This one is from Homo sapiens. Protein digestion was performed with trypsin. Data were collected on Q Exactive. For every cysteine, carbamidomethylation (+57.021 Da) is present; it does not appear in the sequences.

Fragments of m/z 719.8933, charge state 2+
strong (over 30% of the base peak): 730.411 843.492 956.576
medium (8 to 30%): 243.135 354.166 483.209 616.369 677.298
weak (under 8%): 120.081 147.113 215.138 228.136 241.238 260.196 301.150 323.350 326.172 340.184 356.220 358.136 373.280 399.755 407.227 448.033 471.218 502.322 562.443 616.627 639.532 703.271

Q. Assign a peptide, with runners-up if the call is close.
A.
1. (pyro)-QELELLNNELLK	almost certain

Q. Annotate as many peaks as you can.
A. 147.11 -> y1+, 260.20 -> y2+, 373.28 -> y3+, 502.32 -> y4+, 616.37 -> y5+, 730.41 -> y6+, 843.49 -> y7+, 956.58 -> y8+, 354.17 -> b3+, 483.21 -> b4+, 326.17 -> a3+, 215.14 -> int(EL-CO), 228.14 -> int(LN), 243.14 -> int(EL), 356.22 -> int(LEL), 358.14 -> int(NNE), 471.22 -> int(LNNE)

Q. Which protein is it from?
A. Angiopoietin-related protein 2 (ANGPTL2, Q9UKU9), residues 87 to 98.

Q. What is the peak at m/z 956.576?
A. The identity of the m/z 956.576 peak is y8+: the last 8 residues (LLNNELLK), charge 1+.

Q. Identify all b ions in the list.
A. b3 and b4.